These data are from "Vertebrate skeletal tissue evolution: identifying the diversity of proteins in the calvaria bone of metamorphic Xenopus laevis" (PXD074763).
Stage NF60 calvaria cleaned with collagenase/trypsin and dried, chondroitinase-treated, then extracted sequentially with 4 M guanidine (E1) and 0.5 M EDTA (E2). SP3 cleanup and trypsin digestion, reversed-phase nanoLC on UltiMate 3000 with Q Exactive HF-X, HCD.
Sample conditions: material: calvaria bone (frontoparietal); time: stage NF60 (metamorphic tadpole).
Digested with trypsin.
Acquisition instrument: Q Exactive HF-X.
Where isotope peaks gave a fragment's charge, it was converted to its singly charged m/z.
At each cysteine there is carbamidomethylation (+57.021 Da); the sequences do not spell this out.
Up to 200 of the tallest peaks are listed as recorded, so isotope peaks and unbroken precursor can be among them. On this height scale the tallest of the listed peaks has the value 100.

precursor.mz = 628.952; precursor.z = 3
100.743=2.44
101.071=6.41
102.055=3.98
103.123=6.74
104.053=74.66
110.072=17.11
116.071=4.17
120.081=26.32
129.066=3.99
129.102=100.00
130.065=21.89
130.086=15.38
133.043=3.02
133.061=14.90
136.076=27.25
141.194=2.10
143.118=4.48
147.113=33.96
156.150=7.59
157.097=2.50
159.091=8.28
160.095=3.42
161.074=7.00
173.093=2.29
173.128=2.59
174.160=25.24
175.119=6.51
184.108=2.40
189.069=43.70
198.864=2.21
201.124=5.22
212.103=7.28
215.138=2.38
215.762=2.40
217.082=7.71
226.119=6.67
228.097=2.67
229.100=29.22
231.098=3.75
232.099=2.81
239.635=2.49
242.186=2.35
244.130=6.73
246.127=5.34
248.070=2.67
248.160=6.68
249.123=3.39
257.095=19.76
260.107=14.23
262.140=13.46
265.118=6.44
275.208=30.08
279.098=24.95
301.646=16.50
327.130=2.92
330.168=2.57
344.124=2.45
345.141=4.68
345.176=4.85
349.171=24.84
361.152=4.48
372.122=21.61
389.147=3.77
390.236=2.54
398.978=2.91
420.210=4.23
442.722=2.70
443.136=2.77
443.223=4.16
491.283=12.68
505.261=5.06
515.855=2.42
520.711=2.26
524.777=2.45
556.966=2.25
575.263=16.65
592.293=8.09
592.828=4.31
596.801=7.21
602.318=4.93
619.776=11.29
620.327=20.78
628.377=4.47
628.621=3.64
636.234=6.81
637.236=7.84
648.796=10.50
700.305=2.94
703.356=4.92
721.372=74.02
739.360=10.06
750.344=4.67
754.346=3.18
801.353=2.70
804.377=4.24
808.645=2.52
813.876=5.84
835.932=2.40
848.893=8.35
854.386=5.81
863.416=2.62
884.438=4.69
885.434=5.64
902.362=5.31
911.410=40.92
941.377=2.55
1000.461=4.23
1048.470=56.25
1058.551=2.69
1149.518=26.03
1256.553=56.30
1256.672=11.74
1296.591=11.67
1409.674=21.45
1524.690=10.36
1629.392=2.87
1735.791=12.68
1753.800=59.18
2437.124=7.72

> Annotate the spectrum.
147.113 y1 +K
262.140 y2 +D
349.171 y3 +S
505.261 y5 +GV
592.293 y6 +S
739.360 y7 +F
854.386 y8 +D
911.410 y9 +G
1048.470 y10 +H
1149.518 y11 +T
575.263 y11(2+)
1296.591 y12 +F
648.796 y12(2+)
1409.674 y13 +L
1524.690 y14 +D
848.893 y16(2+) +AT
1753.800 y17 +G
189.069 b2 +MG
260.107 b3 +A
361.152 b4 +T
129.102 y1-H2O
130.086 y1-NH3
244.130 y2-H2O
804.377 y15-H2O(2+)
1735.791 y17-H2O
161.074 a2
101.071 internal-GA-CO
129.066 internal-GA
157.097 internal-GV
173.093 internal-AT
217.082 internal-TD
249.123 internal-FT
330.168 internal-TDL
345.141 internal-GATD
104.053 imm M
110.072 imm H
120.081 imm F

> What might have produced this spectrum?
#1 MGATDLFTHGDFSGVSDK	secure, 99%

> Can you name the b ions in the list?
b2, b3 and b4.